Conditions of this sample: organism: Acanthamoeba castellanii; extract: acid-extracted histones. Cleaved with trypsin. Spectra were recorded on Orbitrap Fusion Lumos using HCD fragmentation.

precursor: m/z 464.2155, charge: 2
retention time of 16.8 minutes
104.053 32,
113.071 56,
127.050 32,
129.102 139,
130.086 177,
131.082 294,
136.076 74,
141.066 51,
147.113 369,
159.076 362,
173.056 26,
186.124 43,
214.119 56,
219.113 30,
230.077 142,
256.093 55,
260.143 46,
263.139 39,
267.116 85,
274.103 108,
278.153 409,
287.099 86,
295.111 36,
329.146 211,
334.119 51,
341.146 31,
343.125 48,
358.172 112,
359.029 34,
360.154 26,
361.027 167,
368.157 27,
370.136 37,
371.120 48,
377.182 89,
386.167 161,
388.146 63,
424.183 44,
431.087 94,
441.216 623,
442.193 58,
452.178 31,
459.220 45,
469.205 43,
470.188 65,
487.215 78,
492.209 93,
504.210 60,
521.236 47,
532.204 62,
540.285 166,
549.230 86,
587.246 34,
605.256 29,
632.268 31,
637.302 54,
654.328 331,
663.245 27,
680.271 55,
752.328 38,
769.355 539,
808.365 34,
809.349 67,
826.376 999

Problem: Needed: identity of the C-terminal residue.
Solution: Residue: lysine (K).

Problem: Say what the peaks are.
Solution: 147.11 (y1) | 278.15 (y2) | 441.22 (y3) | 540.29 (y4) | 654.33 (y5) | 769.36 (y6) | 826.38 (y7) | 159.08 (b2) | 274.10 (b3) | 388.15 (b4) | 487.22 (b5) | 129.10 (y1-H2O) | 130.09 (y1-NH3) | 260.14 (y2-H2O) | 637.30 (y5-NH3) | 752.33 (y6-NH3) | 808.37 (y7-H2O) | 809.35 (y7-NH3) | 141.07 (b2-H2O) | 256.09 (b3-H2O) | 370.14 (b4-H2O) | 371.12 (b4-NH3) | 469.21 (b5-H2O) | 470.19 (b5-NH3) | 632.27 (b6-H2O) | 131.08 (a2) | 360.15 (a4) | 459.22 (a5) | 173.06 (internal GD) | 186.12 (internal NV-CO) | 214.12 (internal NV) | 230.08 (internal DN) | 263.14 (internal VY) | 267.12 (internal YM-CO) | 287.10 (internal GDN) | 295.11 (internal YM) | 329.15 (internal DNV) | 377.18 (internal NVY) | 386.17 (internal GDNV) | 492.21 (internal DNVY) | 104.05 (imm(M)) | 136.08 (imm(Y))

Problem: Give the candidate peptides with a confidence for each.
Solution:
1. TGDNVYMK: 0.99

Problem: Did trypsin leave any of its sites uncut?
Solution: Zero missed sites.

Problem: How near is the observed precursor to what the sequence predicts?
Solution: Theory gives m/z 464.2157; the error is then -0.3 ppm.

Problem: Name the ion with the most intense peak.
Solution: m/z 826.376 is y7: the last 7 residues (GDNVYMK), charge 1+.